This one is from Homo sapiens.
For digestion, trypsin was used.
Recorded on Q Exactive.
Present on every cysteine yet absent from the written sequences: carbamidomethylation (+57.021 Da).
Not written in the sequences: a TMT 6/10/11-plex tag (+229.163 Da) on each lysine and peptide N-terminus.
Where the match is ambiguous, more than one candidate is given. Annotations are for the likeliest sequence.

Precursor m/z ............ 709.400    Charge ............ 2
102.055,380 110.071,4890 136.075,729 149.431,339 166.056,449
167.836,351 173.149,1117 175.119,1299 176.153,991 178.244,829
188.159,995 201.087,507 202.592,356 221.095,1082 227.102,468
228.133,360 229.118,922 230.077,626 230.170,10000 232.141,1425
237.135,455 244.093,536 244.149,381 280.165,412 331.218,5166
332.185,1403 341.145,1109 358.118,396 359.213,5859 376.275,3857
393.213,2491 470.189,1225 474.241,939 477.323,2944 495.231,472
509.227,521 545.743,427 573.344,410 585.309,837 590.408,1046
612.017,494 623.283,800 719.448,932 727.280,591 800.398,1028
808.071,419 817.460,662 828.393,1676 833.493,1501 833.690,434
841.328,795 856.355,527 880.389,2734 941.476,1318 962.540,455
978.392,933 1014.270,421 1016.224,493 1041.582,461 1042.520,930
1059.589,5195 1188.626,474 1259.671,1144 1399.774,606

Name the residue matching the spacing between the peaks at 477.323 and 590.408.
The separation is 113.085, consistent with leucine or isoleucine (L/I) at residue mass 113.084.

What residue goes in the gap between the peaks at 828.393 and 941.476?
Between the peaks lies a gap of 113.083, matching leucine or isoleucine (L/I), for which the residue mass is 113.084.

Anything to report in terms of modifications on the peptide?
No modifications to list.

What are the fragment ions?
whole tag 230.170; b1 359.213; y7 1059.589; a1 331.218; y1 376.275; y2 477.323; b5 828.393; y5 833.493; b6 941.476; int PENE 470.189; int PEN 341.145; y3 590.408; a5 800.398; y4 719.448; b7 1042.520; b3 585.309; y7-H2O 1041.582; y6 962.540; Imm-E 102.055

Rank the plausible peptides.
EPENELTK
Certainty: 0.99

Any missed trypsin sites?
No.

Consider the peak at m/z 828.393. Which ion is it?
The identity of the m/z 828.393 peak is b5: the first 5 residues (EPENE), charge 1+.

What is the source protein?
tRNA (32-2'-O)-methyltransferase regulator THADA (THADA, Q6YHU6), residues 711 to 718.

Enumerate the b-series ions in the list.
b1, b3, b5, b6 and b7.